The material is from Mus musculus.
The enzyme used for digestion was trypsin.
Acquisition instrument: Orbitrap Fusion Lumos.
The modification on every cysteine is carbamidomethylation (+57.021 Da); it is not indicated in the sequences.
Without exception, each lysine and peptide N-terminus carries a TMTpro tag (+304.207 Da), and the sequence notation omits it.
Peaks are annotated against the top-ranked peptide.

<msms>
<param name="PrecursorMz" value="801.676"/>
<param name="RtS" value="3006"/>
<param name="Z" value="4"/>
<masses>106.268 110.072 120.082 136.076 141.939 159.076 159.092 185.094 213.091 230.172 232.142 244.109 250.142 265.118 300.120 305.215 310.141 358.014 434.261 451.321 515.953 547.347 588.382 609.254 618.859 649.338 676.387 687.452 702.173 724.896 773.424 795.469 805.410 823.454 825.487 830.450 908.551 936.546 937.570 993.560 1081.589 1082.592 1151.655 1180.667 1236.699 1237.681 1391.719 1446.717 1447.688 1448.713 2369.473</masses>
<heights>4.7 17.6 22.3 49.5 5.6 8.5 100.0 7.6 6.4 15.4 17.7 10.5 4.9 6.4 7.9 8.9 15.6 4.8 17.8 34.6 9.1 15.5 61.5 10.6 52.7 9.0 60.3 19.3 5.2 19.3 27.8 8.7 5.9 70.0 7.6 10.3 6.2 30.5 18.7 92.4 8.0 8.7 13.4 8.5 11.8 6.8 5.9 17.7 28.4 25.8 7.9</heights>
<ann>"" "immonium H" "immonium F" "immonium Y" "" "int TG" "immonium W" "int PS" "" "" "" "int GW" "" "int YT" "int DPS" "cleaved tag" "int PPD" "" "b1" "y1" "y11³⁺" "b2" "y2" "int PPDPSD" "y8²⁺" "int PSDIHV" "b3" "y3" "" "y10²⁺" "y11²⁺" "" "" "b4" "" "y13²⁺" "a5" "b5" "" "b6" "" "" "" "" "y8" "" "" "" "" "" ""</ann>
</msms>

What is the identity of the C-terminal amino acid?
Lysine, K.

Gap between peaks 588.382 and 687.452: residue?
A residue mass of 99.068, that of valine (V), matches the observed gap of 99.070.

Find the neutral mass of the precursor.
3202.675 Da, which is the difference m/z − 1.00728 multiplied by 4.

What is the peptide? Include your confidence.
  ELEFLGWYTTGGPPDPSDIHVHK	99%

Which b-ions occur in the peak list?
b1, b2, b3, b4, b5 and b6.

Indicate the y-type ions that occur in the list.
y1, y2, y3, y8, y10, y11 and y13.

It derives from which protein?
COP9 signalosome complex subunit 6 (Cops6, O88545), residues 115 to 137.